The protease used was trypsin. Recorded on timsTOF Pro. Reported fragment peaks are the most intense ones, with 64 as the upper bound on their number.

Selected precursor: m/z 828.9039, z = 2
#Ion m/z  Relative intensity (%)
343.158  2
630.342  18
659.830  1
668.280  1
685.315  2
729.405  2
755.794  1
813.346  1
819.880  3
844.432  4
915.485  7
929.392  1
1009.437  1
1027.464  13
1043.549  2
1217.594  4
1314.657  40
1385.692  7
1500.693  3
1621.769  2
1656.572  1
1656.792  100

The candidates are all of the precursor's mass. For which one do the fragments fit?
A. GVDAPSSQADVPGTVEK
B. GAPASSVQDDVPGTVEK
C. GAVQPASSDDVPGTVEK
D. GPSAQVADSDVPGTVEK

Best fit: A

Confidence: very high
Assignments:
630.342 → y6
729.405 → y7
844.432 → y8
915.485 → y9
1043.549 → y10
1217.594 → y12
1314.657 → y13
1385.692 → y14
1500.693 → y15
343.158 → b4
1027.464 → b11
1009.437 → b11-H2O
1656.792 → parent